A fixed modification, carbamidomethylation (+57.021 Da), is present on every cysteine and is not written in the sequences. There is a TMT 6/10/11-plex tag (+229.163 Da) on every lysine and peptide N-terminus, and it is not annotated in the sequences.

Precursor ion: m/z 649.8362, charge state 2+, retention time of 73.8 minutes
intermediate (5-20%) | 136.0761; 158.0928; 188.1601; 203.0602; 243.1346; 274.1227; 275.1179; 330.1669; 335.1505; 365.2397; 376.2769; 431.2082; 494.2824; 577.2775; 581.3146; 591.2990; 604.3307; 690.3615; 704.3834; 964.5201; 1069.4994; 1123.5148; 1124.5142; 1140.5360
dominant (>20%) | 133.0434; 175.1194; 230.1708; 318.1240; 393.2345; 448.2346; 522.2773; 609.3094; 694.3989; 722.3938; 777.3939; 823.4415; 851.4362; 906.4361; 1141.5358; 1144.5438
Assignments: 175.1194 (y1 +R), 335.1505 (y2 +C), 448.2346 (y3 +L), 577.2775 (y4 +E), 690.3615 (y5 +L), 777.3939 (y6 +S), 906.4361 (y7 +E), 393.2345 (b1 +Y), 522.2773 (b2 +E), 609.3094 (b3 +S), 722.3938 (b4 +L), 851.4362 (b5 +E), 964.5201 (b6 +L), 158.0928 (y1-NH3), 318.1240 (y2-NH3), 431.2082 (y3-NH3), 591.2990 (b3-H2O), 704.3834 (b4-H2O), 365.2397 (a1), 494.2824 (a2), 581.3146 (a3), 694.3989 (a4), 823.4415 (a5), 243.1346 (LE internal), 274.1227 (LC internal), 330.1669 (ESL internal), 133.0434 (immonium C(cam)), 136.0761 (immonium Y), 230.1708 (cleaved tag)
Proposed sequence: YESLELCR, very high
Elemental formula: C53[13C]4H92N13[15N]O18S
Monoisotopic mass: 1297.6539 Da
Precursor error: +3.0 ppm
Bonds covered: 7 of 7
Residues whose order the peaks leave open: none

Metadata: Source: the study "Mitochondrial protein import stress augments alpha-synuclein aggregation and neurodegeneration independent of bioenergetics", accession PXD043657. The material is from Mus musculus. Sample details: material: spinal cord, Triton X-100 insoluble fraction; extract: 0.5% Triton X-100 insoluble fraction. Digested with trypsin. Note that the instrument was Orbitrap Fusion Lumos.